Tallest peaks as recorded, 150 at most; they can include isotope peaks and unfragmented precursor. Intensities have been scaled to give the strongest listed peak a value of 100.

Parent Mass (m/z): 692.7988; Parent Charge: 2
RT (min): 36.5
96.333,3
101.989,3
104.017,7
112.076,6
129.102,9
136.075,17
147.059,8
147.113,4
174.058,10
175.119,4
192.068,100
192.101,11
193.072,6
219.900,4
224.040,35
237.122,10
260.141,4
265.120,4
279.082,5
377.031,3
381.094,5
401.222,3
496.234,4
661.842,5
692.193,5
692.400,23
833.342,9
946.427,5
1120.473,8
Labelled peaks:
y1 +K	147.113
y4 +EGY	496.234
y6 +C(pam)Y	833.342
y7 +I	946.427
y8 +C(pam)	1120.473
b2 +YT	265.120
y1-H2O	129.102
a2	237.122
immonium Y	136.075
Peptide call: YTC(pam)IC(pam)YEGYK
Confidence: 0.99
Modified residues: propionamide on C3 and propionamide on C5
Theoretical neutral mass: 1383.5839 Da
Backbone bonds with an ion: 5 of 9
Measured neutral mass: 1383.583 Da
Residues whose order the peaks leave open: Y1-T2, C5-Y6, E7-Y9

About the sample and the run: Sample source (organism): Mus musculus. Recorded for this sample: strain: NIH-3T3; material: fibroblast cells; treatment: retroviral transduction of ARHGAP36-LAP; time: 24 hours after transduction; medium: DMEM with 10% calf serum; extract: LAP tandem affinity purification (anti-GFP and S-protein beads), on-bead digest. The protease here was trypsin.